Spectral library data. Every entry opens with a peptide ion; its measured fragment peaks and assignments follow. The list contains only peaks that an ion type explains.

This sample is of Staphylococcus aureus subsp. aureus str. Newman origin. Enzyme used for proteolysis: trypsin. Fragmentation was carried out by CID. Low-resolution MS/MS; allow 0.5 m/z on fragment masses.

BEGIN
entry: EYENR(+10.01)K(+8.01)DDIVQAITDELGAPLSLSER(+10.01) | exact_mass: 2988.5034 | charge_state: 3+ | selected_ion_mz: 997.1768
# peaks
	601.50	827 y5
	740.60	852 b12++
	788.20	1153 b13-H2O++
	797.15	2293 b13++
	811.58	8422 y7
	812.57	2180 y7 M+1
	838.70	817 b14-H2O++ or b6
	882.57	4028 y8
	883.62	812 y8 M+1
	896.30	912 b15-H2O++ or y17-H2O++
	904.97	3535 b15++ or y17++
	939.62	9999 y9
	940.61	4157 y9 M+1
	953.70	867 b7
	960.71	1100 b16-H2O++
	969.73	3073 b16++
	1026.31	2744 b17++
	1045.76	686 b18-H2O++
	1052.73	2225 y10
	1053.76	778 y10 M+1
	1054.74	2156 b18++
	1076.47	768 y20++
	1090.33	3791 b19++
	1181.70	2815 b9 or y11
	1280.86	928 b10
	1295.61	721 b23++
	1296.83	1604 y12
	1297.79	837 y12 M+1
	1397.94	3049 y13
	1398.93	1311 y13 M+1
	1511.04	834 y14
END
Posterior probability: 0.99

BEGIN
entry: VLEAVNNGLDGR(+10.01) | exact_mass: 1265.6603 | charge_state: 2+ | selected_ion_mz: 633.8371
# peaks
	242.14	1273 y2
	357.19	1146 y3
	484.35	1090 a5
	512.37	2346 b5
	527.49	4506 y5
	584.61	5161 y11++
	609.44	987 b6-NH3
	624.59	9999 precursor-H2O++
	641.45	1208 y6
	755.44	9345 y7
	854.51	4157 y8
	910.55	967 b9
	925.55	5331 y9
	1025.71	972 b10
	1054.59	3352 y10
END
Posterior probability: 0.99

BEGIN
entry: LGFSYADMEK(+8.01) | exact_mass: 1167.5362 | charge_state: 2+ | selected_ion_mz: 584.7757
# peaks
	318.20	646 b3
	387.31	734 b4-H2O
	405.23	1338 b4
	415.20	1139 y3
	490.73	1586 y8-H2O++
	499.78	6713 y8++
	530.29	1969 y4
	540.40	666 a5
	550.33	1132 b5-H2O
	568.32	1209 b5
	575.73	8129 precursor-H2O++
	601.33	5292 y5
	754.31	788 b7
	764.41	7729 y6
	851.45	9999 y7
	998.51	4646 y8
	1014.46	777 b9
	1055.51	2851 y9
END
Posterior probability: 0.99